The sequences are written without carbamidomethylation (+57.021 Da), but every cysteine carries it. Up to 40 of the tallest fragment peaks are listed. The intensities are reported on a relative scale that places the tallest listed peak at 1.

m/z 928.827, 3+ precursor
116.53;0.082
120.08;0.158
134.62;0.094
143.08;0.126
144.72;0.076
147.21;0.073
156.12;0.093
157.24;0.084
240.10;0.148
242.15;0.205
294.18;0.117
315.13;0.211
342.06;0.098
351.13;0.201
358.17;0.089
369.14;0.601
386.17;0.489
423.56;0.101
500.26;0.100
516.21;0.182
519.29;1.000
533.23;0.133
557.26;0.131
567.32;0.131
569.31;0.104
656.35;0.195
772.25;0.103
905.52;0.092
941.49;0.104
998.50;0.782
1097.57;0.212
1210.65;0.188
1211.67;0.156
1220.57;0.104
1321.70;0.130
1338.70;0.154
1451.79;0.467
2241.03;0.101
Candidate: [Acetyl]-QSGAFLSTSEGLILQLVGDAVHPQFK, 0.90
Elemental formula: C126H198N32O39
Calculated monoisotopic mass: 2783.4494 Da
Intensity explained: 76%
Species: Homo sapiens
Precursor neutral mass: 2783.459 Da
Order not shown by the fragments: Q1-G3, L6-L12, D19-V21, P23-Q24, F25-K26
Fragment assignments:
116.53;0.082 ?
120.08;0.158 F immonium
134.62;0.094 ?
143.08;0.126 a1
144.72;0.076 ?
147.21;0.073 ?
156.12;0.093 ?
157.24;0.084 ?
240.10;0.148 b2-H2O
242.15;0.205 internal LQ
294.18;0.117 y2
315.13;0.211 b3
342.06;0.098 ?
351.13;0.201 ?
358.17;0.089 a4
369.14;0.601 b4-NH3
386.17;0.489 b4
423.56;0.101 ?
500.26;0.100 ?
516.21;0.182 b5-NH3
519.29;1.000 y4
533.23;0.133 b5
557.26;0.131 ?
567.32;0.131 ?
569.31;0.104 ?
656.35;0.195 y5
772.25;0.103 ?
905.52;0.092 ?
941.49;0.104 y8
998.50;0.782 y9
1097.57;0.212 y10
1210.65;0.188 y11
1211.67;0.156 ?
1220.57;0.104 b12
1321.70;0.130 y12-NH3
1338.70;0.154 y12
1451.79;0.467 y13
2241.03;0.101 ?

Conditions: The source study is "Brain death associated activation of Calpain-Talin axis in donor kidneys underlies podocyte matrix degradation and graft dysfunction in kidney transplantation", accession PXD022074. Sample species: Homo sapiens. Proteins were cut into peptides with trypsin. Acquisition instrument: Q Exactive HF.